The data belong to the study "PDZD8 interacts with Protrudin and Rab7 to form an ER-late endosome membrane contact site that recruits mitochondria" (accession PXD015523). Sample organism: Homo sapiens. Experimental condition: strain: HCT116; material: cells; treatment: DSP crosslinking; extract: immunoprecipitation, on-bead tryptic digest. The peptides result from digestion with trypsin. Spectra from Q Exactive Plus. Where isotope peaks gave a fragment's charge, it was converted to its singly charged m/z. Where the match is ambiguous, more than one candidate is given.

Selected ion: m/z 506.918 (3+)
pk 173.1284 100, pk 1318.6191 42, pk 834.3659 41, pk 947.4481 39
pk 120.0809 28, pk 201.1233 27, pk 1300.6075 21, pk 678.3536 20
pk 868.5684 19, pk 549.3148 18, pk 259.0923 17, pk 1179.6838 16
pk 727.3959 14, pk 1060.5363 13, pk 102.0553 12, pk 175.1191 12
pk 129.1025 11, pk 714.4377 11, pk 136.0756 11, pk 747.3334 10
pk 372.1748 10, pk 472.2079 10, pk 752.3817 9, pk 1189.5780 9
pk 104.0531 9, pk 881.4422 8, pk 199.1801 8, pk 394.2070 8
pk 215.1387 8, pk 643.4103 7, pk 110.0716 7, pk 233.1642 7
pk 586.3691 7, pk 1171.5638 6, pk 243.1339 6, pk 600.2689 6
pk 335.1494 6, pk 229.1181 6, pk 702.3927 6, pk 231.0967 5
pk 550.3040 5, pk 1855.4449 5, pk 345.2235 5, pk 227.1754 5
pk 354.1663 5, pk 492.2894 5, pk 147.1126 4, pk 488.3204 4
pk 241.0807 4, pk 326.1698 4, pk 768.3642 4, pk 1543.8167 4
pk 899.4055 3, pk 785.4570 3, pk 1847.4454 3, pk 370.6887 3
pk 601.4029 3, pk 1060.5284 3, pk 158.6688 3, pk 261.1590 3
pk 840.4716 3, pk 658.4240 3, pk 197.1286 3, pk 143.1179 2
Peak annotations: y1+ 175.12, y2+ 335.15, y3+ 472.21, y4+ 600.27, y5+ 747.33, y6+ 834.37, y7+ 947.45, y8+ 1060.54, y9+ 1189.58, y10+ 1318.62, b2+ 201.12, y9-H2O+ 1171.56, y10-H2O+ 1300.61, a2+ 173.13, int(IL-CO) 199.18, int(IE-CO) 215.14, int(IL) 227.18, int(EE-CO) 231.10, int(EE-H2O) 241.08, int(IE) 243.13, int(EE) 259.09, int(IEE-H2O) 354.17, int(IEE) 372.17, immonium E 102.06, immonium H 110.07, immonium F 120.08
Best hit: SIEEILSFQHC(cam)R
P(correct): 99%
PTMs: carbamidomethylation on C11
Backbone bonds with an ion: 10 of 11
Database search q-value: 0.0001
From protein: Volume-regulated anion channel subunit LRRC8E (LRRC8E, Q6NSJ5)
Residues: 619-630
Species: Homo sapiens
Precursor neutral mass: 1517.732 Da